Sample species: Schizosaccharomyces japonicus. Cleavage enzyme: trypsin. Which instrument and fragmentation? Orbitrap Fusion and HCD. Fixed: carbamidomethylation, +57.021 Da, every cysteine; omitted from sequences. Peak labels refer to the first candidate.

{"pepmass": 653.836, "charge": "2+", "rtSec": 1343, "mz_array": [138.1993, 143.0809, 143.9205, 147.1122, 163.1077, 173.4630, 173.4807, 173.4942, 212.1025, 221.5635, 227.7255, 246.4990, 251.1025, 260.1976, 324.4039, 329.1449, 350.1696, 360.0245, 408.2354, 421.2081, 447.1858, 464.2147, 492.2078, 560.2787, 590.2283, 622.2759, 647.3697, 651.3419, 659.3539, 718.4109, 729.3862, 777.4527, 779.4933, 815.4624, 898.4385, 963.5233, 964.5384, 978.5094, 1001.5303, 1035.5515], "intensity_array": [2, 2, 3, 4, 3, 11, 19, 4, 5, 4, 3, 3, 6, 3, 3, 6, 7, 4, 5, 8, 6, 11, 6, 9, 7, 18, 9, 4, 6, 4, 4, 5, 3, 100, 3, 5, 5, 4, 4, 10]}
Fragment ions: y1 147.11, y6 647.37, y7 718.41, y8 815.46, y8++ 408.24, y9 978.51, y10 1035.55, b2 143.08, b4 329.14, b5 492.21, a5 464.21, internal-EGYP 447.19
Sequences that fit:
* AAEGYPAGTITQK (prob. 0.99)
Elemental formula: C57H91N15O20
Calculated mass: 1305.6565 Da
Bonds covered: 7 of 12
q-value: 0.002
Specificity: one end was not made by the enzyme
Order not shown by the fragments: G8-Q12